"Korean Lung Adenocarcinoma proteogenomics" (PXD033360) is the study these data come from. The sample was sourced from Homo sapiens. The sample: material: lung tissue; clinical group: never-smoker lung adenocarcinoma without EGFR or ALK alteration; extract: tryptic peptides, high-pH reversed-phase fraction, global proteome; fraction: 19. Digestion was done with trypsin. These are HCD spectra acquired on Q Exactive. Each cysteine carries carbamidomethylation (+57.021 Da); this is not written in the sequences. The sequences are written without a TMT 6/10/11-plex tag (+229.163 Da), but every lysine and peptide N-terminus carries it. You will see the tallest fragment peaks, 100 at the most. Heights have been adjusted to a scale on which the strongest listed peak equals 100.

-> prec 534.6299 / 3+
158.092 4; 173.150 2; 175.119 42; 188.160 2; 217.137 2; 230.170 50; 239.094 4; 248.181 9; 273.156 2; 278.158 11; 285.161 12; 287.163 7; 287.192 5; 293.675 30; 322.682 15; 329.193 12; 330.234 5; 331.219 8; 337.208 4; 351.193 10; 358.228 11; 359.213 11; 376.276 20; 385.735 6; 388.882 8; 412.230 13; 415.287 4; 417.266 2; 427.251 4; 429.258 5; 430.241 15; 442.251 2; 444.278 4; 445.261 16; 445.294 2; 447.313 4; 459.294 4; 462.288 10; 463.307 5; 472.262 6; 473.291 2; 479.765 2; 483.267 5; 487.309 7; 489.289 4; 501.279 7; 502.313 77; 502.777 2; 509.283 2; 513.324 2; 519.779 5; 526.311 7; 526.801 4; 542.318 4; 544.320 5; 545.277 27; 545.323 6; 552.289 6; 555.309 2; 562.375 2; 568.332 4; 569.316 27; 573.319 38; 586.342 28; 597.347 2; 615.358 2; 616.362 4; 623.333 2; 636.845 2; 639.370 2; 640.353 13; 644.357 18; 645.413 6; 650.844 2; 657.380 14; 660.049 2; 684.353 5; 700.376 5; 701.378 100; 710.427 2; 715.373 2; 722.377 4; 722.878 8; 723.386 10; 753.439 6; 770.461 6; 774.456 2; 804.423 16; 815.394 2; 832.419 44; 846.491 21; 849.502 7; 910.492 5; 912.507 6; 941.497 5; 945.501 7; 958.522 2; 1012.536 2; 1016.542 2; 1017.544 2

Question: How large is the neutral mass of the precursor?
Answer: By the relation M = (m/z − 1.00728) × 3, M is 1600.868 Da.

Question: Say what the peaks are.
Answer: y1+ +R 175.119; y2+ +R 331.219; y4+ +GT 489.289; y5+ +P 586.342; y5++ 293.675; y6+ +A 657.380; y6++ 329.193; y7+ +L 770.461; y7++ 385.735; y9+ +GM 958.522; y9++ 479.765; b1+ +G 287.192; b2+ +A 358.228; b3+ +S 445.261; b4+ +Q 573.319; b5+ +A 644.357; b6+ +G 701.378; b7+ +M 832.419; b8+ +L 945.501; b9+ +A 1016.542; y1-NH3+ 158.092; y4-NH3+ 472.262; y5-H2O+ 568.332; y5-NH3+ 569.316; y5-NH3++ 285.161; y6-H2O+ 639.370; y6-NH3+ 640.353; y7-NH3+ 753.439; y8-H2O++ 442.251; y9-NH3+ 941.497; y10-NH3+ 1012.536; b3-H2O+ 427.251; b4-H2O+ 555.309; b6-NH3+ 684.353; b7-NH3+ 815.394; a2+ 330.234; a3+ 417.266; a4+ 545.323; a5+ 616.362; a7+ 804.423; PGTR internal 412.230; whole tag 230.170; b9+ iso1 1017.544

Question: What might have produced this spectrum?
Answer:
1) GASQAGMLAPGTRR - 99%

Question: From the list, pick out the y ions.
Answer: y1, y2, y4, y5, y6, y7 and y9.

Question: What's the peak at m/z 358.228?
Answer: For m/z 358.228, the assignment is b2+: the first 2 residues (GA), charge 1+.